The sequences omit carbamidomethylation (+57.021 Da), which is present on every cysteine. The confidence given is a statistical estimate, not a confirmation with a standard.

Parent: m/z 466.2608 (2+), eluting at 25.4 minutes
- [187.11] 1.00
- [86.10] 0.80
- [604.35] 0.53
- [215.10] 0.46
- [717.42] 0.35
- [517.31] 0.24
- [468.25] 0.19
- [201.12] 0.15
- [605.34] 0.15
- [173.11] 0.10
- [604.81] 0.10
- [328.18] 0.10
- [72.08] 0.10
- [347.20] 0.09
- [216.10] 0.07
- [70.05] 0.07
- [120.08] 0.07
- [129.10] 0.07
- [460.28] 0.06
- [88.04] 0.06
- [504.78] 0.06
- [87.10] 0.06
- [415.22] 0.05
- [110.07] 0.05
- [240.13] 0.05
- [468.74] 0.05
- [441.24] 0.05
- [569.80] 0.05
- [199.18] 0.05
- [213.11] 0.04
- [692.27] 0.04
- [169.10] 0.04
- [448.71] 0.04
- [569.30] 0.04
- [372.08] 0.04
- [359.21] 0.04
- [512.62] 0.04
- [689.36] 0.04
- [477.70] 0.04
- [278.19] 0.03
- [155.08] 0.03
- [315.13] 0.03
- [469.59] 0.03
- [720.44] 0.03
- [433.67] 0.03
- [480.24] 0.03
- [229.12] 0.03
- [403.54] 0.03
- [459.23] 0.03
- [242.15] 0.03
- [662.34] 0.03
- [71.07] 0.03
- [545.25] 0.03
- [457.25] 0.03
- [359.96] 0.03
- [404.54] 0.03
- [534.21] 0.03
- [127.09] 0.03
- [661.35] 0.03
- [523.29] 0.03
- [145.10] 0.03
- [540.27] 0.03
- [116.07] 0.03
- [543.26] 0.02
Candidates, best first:
#1 DVLSGLTAR 95%
Chemical formula: C39H70N12O14
Calculated monoisotopic mass: 930.5134 Da
Precursor mass error: -6.9 ppm
Explained intensity: 54%
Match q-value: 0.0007
Protein: RNA polymerase sigma factor RpoD (rpoD, A0A7L9GI22)
Protein positions: 549-557
Residues the ladder does not order: D1-V2, T7-R9
Peak assignments:
mz,ion
347.20,y3
460.28,y4
517.31,y5
717.42,y7
359.21,y7^2
215.10,b2
328.18,b3
415.22,b4
88.04,a1
187.11,a2
457.25,prec-H2O^2
72.08,V immonium
86.10,L/I immonium
87.10,L/I immonium isotope

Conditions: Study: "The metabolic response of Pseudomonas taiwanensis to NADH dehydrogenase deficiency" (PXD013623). The analysed material came from Pseudomonas taiwanensis. Sample details: strain: VLB120; material: cells. Peptides were generated by digestion with trypsin. The instrument was 6550 iFunnel Q-TOF LC/MS.